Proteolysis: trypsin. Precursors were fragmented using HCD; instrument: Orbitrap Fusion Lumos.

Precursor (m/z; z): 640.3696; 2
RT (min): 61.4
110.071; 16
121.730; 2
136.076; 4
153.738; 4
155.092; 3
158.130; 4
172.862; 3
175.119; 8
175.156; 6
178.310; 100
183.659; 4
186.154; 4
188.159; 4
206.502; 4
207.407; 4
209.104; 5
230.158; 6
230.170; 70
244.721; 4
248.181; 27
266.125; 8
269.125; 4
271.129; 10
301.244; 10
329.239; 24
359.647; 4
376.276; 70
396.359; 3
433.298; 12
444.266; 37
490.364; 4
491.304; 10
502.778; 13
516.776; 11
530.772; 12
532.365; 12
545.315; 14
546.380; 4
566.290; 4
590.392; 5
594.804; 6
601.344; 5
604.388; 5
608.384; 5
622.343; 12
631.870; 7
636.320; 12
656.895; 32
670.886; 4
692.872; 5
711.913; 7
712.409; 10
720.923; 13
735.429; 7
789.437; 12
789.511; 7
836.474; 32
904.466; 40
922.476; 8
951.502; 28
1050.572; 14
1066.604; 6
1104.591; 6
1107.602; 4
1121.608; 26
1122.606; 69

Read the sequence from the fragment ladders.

With m/z 640.3696 and charge 2+, the precursor has a neutral mass of 1278.725 Da.

The y series is read from the C-terminus and starts from water plus a proton (19.018):
y1 376.276: +357.258 = K(+229.16)
y2 491.304: +115.028 = D
y3 622.343: +131.039 = M
y4 735.429: +113.086 = L/I
y5 836.474: +101.045 = T
y6 951.502: +115.028 = D
Subtracting the last y ion from MH+: 328.23 = V with the terminal +229.16

b ladder as read from the N-terminus, with a proton (1.007) as the base:
b1 329.239: +328.232 = V with the terminal +229.16
b2 444.266: +115.027 = D
b3 545.315: +101.049 = T
b5 789.437: +244.122 = tentatively F + P, or L/I + M, order unknown
b6 904.466: +115.029 = D
Interval from the last b ion to the full peptide (MH+ less H2O): 357.26 = K(+229.16)

Record: peptide [+229.1629]-VDTLMDK[+229.1629], matched; mass 1278.726 Da, calculated. The mass differences alone cannot distinguish L from I.

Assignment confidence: confident, 99%
Annotated peaks: 230.170 (tag ion); 376.276 (y1); 904.466 (b6); 444.266 (b2); 836.474 (y5); 951.502 (y6); 329.239 (b1); 545.315 (b3); 622.343 (y3); 789.437 (b5); 301.244 (a1); 491.304 (y2); 735.429 (y4)